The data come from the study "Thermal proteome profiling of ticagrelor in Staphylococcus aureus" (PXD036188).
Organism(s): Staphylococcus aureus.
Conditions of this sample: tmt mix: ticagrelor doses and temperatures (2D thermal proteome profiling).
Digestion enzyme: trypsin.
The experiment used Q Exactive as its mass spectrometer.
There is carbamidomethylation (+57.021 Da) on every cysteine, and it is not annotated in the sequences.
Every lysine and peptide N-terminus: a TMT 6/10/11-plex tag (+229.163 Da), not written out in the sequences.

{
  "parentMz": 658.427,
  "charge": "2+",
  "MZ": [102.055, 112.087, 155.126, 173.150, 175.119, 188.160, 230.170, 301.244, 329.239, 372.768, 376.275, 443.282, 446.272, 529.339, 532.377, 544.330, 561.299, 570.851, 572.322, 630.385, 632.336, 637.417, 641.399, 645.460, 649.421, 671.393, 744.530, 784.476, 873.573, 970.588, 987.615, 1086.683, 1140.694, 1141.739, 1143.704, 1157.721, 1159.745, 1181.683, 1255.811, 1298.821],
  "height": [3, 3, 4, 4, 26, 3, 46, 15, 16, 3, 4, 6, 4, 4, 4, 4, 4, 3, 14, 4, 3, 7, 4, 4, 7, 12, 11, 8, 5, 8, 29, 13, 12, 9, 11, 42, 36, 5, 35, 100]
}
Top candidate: VNEVIKR (high)
Mods: only the fixed ones
Chemical formula: C53[13C]8H108N14[15N]2O15
Theoretical neutral mass: 1314.8389 Da
Explained intensity: 43%
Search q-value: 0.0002
Protein's organism: Staphylococcus aureus
Neutral mass: 1314.839 Da
Ions assigned: imm. E = 102.06 | imm. R-17 = 112.09 | y1 = 175.12 | cleaved tag = 230.17 | a1 = 301.24 | b1 = 329.24 | y4^2+ = 372.77 | b2 = 443.28 | y2 = 532.38 | a3 = 544.33 | b3 = 572.32 | y3 = 645.46 | parent-18^2+ = 649.42 | b4 = 671.39 | y4 = 744.53 | b5 = 784.48 | y5 = 873.57 | y6-17 = 970.59 | y6 = 987.62 | b6 = 1141.74